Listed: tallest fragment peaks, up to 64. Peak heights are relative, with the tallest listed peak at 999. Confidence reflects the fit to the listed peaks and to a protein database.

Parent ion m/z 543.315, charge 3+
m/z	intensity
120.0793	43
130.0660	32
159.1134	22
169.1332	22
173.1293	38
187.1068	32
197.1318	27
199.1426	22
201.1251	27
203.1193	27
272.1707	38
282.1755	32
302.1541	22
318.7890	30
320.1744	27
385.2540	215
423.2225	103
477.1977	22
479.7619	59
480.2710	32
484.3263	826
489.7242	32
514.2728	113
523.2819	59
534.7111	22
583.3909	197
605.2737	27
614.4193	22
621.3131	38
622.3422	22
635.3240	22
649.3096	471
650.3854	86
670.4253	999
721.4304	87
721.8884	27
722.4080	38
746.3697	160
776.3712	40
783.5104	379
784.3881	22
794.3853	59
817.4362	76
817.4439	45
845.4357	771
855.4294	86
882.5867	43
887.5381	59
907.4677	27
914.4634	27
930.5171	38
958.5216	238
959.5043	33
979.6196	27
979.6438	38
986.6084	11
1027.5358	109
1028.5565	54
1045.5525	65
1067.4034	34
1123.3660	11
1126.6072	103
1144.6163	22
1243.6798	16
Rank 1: YRPTMPVISVVIPR
Assignment confidence: tentative, 50%
Close rivals: YRPTMPVLSVVIPR - tentative, 50%
Annotation for the first candidate: 159.1134 -> internal SV-CO | 173.1293 -> internal IS-CO | 187.1068 -> internal SV | 199.1426 -> internal VV | 201.1251 -> internal IS | 272.1707 -> y2+ | 320.1744 -> b2+ | 385.2540 -> y3+ | 423.2225 -> b7++ | 479.7619 -> b8++ | 484.3263 -> y4+ | 514.2728 -> b9-H2O++ | 523.2819 -> b9++ | 583.3909 -> y5+ | 622.3422 -> b11++ | 649.3096 -> b5+ | 670.4253 -> y6+ | 746.3697 -> b6+ | 783.5104 -> y7+ | 817.4439 -> a7+ | 845.4357 -> b7+ | 882.5867 -> y8+ | 958.5216 -> b8+ | 979.6196 -> y9+ | 1027.5358 -> b9-H2O+ | 1045.5525 -> b9+ | 1126.6072 -> b10-H2O+ | 1144.6163 -> b10+ | 1243.6798 -> b11+
Another precursor seems to contribute: KYQTWSIAGYLVAK, 3+, precursor 543.30. Ions: 650.3854 -> y6+ | 721.4304 -> y7+ | 794.3853 -> b6+ | 907.4677 -> b7+

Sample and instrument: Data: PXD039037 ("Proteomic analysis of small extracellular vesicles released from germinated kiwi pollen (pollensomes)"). Organism(s): Actinidia chinensis. The sample: material: extracellular vesicles from pollen; treatment: germinated pollen; medium: germination medium (10% sucrose, boric acid, calcium nitrate). Peptides were produced with trypsin as the protease. The instrument used was TripleTOF 6600.